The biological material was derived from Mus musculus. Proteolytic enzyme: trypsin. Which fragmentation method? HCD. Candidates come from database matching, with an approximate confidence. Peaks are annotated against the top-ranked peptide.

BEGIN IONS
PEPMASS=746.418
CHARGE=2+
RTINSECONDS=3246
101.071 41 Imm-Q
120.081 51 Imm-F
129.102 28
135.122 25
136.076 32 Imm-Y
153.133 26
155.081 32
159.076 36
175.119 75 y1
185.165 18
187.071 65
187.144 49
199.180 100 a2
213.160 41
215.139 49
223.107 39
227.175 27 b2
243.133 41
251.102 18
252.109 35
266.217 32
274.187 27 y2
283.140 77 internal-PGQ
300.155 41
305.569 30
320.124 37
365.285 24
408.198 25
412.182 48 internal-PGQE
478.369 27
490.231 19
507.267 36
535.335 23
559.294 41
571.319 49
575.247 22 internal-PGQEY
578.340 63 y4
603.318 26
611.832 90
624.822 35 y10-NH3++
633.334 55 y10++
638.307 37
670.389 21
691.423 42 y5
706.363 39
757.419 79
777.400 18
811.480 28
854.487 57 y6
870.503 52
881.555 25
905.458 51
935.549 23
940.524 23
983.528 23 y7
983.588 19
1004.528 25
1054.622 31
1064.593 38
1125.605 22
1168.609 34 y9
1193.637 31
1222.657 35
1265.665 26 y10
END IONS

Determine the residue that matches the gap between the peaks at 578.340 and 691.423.
The spacing of 113.083 matches leucine or isoleucine (L/I), whose residue mass is 113.084.

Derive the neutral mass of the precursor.
From (m/z − 1.00728) × 2 we get 1490.821 Da.

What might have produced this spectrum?
LIPGQEYIFR(+0.98)VR [good, 90%]

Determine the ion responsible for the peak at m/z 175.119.
The signal at m/z 175.119 corresponds to y1, namely the last residue (R), charge 1+.

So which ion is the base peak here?
Assignment for m/z 199.180: a2, i.e. the first 2 residues (LI), charge 1+, minus CO.